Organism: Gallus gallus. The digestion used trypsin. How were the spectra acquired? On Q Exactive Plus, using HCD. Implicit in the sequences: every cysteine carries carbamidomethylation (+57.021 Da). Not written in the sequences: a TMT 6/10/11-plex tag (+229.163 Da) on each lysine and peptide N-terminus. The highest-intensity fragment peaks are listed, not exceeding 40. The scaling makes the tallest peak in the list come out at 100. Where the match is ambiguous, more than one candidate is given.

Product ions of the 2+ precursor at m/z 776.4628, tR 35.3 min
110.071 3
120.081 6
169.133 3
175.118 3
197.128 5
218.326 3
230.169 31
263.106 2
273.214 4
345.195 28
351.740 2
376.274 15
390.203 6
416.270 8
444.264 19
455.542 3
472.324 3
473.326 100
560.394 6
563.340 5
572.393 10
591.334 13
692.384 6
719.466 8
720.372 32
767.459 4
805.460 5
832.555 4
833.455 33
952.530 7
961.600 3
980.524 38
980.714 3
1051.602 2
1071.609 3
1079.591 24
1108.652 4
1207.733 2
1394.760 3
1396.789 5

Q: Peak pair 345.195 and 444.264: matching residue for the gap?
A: The two peaks differ by 99.069; this matches valine (V), residue mass 99.068.

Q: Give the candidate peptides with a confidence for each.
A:
1. DVFELFVPK 99%

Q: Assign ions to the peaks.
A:
y1+	376.274
y2+	473.326
y3+	572.393
y4+	719.466
y7+	1108.652
y8+	1207.733
b1+	345.195
b2+	444.264
b3+	591.334
b4+	720.372
b5+	833.455
b6+	980.524
b7+	1079.591
a2+	416.270
a3+	563.340
a5+	805.460
a6+	952.530
a7+	1051.602
parent-H2O++	767.459
internal VP-CO	169.133
internal VP	197.128
internal FEL	390.203
imm. F	120.081
cleaved tag	230.169